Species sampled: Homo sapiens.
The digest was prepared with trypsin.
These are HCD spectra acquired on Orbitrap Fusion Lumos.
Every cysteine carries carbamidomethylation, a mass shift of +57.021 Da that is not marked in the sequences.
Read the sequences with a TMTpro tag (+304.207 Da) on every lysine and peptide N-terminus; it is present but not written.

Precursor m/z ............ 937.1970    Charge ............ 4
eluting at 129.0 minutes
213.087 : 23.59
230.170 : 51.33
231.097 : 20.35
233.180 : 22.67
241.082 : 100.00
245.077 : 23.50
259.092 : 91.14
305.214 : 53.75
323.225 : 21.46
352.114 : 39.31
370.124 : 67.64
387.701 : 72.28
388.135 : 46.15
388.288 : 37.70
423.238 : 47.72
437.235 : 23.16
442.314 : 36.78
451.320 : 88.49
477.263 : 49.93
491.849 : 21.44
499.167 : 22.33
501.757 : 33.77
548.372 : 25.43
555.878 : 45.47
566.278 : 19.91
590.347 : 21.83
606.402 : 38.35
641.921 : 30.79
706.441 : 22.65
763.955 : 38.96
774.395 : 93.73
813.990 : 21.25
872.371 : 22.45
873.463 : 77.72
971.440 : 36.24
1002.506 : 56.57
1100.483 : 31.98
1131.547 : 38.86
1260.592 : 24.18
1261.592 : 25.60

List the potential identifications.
{"GDLS[Phospho]DVEEEEEEEMDVDEATGAVKK": 0.99}

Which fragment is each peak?
451.320  y(1)
442.314  y(2)++
491.849  y(3)++
555.878  y(5)++
606.402  y(6)++
641.921  y(7)++
706.441  y(8)++
763.955  y(9)++
477.263  b(2)
590.347  b(3)
872.371  b(5)
971.440  b(6)
1100.483  b(7)
774.395  b(5)-H3PO4
873.463  b(6)-H3PO4
1002.506  b(7)-H3PO4
1131.547  b(8)-H3PO4
1260.592  b(9)-H3PO4
231.097  int(EE-CO)
241.082  int(EE-H2O)
245.077  int(DE)
259.092  int(EE)
370.124  int(EEE-H2O)
388.135  int(EEE)
305.214  intact tag
1261.592  b(9)-H3PO4 13C

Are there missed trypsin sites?
1 found, after K24.